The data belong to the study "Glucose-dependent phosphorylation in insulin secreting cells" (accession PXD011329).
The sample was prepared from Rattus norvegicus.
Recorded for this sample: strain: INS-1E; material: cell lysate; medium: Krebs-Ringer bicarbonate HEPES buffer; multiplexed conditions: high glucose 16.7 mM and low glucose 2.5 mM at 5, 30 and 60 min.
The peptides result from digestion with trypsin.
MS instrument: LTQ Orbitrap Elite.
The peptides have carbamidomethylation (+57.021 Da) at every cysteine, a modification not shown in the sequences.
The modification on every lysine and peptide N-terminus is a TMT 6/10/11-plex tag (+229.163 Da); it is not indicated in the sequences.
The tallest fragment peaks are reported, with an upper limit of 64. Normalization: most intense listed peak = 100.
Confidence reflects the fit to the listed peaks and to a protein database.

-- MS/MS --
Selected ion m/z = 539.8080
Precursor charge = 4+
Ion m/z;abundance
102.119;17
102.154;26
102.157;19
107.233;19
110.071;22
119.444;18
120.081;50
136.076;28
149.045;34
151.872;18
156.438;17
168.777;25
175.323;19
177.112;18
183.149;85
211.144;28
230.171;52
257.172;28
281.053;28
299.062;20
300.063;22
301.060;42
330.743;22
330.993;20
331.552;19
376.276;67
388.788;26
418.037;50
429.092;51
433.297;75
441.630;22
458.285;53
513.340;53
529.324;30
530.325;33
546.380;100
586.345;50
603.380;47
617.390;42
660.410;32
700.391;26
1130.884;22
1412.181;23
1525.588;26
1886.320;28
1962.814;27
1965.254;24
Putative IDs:
1. LDAGNQLALIEEFHK [near certain, 99%]
Modifications: only the fixed ones | Elemental formula: C92[13C]8H160N22[15N]2O28 | Explained intensity: 29% | Bonds covered: 7 of 14 | Neutral mass: 2155.203 Da
Peak labels: 110.071 (H immonium); 120.081 (F immonium); 230.171 (whole tag); 257.172 (y2²⁺); 376.276 (y1); 458.285 (b2); 513.340 (y2); 529.324 (b3); 586.345 (b4); 660.410 (y3); 700.391 (b5)